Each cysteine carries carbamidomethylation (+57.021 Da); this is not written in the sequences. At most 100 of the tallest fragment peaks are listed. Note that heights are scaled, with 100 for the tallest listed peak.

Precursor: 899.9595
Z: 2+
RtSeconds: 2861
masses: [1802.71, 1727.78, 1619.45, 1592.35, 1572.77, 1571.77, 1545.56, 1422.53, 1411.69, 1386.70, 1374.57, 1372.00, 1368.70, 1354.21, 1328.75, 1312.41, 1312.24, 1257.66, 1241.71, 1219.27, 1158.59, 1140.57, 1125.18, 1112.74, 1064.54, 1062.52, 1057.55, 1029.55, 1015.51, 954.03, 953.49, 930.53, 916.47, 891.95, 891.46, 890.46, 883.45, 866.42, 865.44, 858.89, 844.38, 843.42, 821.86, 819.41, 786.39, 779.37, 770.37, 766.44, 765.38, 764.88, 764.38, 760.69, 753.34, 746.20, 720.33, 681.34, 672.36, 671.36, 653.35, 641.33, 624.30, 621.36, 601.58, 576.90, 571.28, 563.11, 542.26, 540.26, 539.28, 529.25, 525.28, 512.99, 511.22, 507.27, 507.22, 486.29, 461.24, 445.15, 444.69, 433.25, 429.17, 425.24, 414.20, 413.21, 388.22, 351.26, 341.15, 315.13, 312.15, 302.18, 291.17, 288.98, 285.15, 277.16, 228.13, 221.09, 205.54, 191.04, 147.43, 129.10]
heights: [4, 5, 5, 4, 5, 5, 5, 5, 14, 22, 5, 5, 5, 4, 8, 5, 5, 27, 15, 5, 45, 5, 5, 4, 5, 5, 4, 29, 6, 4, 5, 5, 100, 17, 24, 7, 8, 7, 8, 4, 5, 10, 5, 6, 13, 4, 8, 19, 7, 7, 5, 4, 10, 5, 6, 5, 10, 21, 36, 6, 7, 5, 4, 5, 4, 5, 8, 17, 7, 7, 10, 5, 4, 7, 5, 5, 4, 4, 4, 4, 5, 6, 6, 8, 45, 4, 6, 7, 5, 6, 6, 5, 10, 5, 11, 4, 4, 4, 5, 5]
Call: LNGQEVELPFFHPSGK
Probability: 99%
Close rivals: none close
Theoretical neutral mass: 1797.9050 Da; Precursor error: -0.3 ppm; Intensity explained: 51%; Stretches of unproven order: S14-K16
Fragment matches: 291.17 -> y3 | 388.22 -> y4 | 525.28 -> y5 | 819.41 -> y7 | 916.47 -> y8 | 1029.55 -> y9 | 1158.59 -> y10 | 1257.66 -> y11 | 1386.70 -> y12 | 1571.77 -> y14 | 786.39 -> y14(2+) | 843.42 -> y15(2+) | 228.13 -> b2 | 285.15 -> b3 | 413.21 -> b4 | 542.26 -> b5 | 641.33 -> b6 | 770.37 -> b7 | 883.45 -> b8 | 1411.69 -> b12 | 129.10 -> y1-18 | 507.27 -> y5-18 | 1140.57 -> y10-18 | 1368.70 -> y12-18 | 624.30 -> b6-17 | 753.34 -> b7-17 | 865.44 -> b8-18 | 866.42 -> b8-17 | 315.13 -> int(GQE) | 414.20 -> int(GQEV) | 429.17 -> int(NGQE) | 529.25 -> int(PFFH) | 1572.77 -> y14+i

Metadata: Recorded for this sample: run type: standard. Fragmentation was done with HCD. Source: synthetic peptides.